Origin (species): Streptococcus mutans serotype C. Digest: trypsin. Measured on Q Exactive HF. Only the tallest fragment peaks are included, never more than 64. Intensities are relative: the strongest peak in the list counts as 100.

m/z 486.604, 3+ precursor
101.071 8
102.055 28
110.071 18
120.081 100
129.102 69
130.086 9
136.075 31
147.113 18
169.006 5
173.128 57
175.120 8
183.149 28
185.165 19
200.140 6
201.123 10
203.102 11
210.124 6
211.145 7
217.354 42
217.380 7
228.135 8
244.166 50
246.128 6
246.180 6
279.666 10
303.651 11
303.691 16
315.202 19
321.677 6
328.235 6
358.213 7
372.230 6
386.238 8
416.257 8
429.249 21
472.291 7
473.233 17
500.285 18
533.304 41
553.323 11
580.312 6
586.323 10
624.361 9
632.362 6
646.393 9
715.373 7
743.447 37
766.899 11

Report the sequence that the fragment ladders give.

The precursor ion at m/z 486.604 carries charge 3+, so its neutral mass is 1456.790 Da.

y ladder, read from the C-terminal end, beginning with water plus a proton (19.018):
y1 147.113: +128.095 = K
y2 244.166: +97.053 = P
y3 315.202: +71.036 = A
y4 386.238: +71.036 = A
y5 533.304: +147.066 = F
y6 646.393: +113.089 = L/I
y7 743.447: +97.054 = P
MH+ exceeds the last y ion by 714.35, corresponding to a gap, not read here

Starting from a proton (1.007), the b series reads from the N-terminus:
b 473.233: +472.226 = a gap, not read here
b 586.323: +113.090 = L/I
b 715.373: +129.050 = E

Result: [gap 472.226]LEPLFAAPK, incomplete where a mass is shown. Each L may be isoleucine.

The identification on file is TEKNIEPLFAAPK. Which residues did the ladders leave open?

472.226 = TEKN (calculated 472.228)
Calculated mass 1456.793 Da; observed 1456.790 Da.

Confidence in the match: 99%
Fragment ions: 120.081 -> Imm-F, 129.102 -> y1-H2O, 244.166 -> y2, 533.304 -> y5, 743.447 -> y7, 102.055 -> Imm-E, 429.249 -> internal-PLFA, 315.202 -> y3, 147.113 -> y1, 500.285 -> internal-PLFAA, 473.233 -> b4, 203.102 -> a2, 586.323 -> b5, 646.393 -> y6, 130.086 -> y1-NH3, 386.238 -> y4, 358.213 -> internal-PLF, 715.373 -> b6, 372.230 -> y7++